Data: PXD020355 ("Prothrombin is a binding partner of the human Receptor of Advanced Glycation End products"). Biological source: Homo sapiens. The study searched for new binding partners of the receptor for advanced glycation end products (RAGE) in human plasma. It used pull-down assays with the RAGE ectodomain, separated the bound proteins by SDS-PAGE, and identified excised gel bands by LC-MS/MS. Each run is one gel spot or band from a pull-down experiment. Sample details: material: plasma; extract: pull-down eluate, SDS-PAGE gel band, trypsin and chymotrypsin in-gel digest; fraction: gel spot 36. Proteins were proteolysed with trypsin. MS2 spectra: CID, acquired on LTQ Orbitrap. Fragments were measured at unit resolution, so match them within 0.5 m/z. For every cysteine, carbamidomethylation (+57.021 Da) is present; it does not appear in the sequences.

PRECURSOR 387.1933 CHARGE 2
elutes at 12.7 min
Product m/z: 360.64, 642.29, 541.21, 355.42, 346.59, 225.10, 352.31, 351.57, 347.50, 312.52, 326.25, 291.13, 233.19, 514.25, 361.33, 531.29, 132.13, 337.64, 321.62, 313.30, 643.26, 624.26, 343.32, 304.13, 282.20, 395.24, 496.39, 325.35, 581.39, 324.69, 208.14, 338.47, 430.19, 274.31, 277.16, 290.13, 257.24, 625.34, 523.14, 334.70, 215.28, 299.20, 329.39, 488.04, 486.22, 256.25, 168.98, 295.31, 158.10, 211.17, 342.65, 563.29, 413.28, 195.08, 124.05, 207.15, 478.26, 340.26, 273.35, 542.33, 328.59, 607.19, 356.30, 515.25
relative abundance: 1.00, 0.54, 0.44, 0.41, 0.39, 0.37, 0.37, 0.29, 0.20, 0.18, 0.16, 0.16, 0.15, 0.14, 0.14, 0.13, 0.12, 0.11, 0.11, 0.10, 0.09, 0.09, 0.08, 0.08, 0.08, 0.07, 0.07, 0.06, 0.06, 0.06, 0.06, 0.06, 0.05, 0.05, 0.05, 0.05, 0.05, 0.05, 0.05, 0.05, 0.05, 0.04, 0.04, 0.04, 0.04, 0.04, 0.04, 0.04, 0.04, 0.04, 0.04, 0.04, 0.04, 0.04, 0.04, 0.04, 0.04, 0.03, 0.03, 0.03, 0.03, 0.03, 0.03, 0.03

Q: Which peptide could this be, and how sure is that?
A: SHSTQTL
Confidence: very high

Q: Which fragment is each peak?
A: {"y1": 132.13, "y2": 233.19, "y3": 361.33, "b2": 225.10, "b4": 413.28, "b5": 541.21, "b6": 642.29, "b6++": 321.62, "y5-H2O": 531.29, "b2-H2O": 207.15, "b4-H2O": 395.24, "b6-H2O": 624.26, "b5 isotope": 542.33, "b6 isotope": 643.26}

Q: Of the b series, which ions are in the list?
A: b2, b4, b5 and b6.

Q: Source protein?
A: C4b-binding protein alpha chain (C4BPA, P04003), residues 88 to 94.

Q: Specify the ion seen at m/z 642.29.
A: The peak at m/z 642.29 is assigned to b6, which represents the first 6 residues (SHSTQT), charge 1+.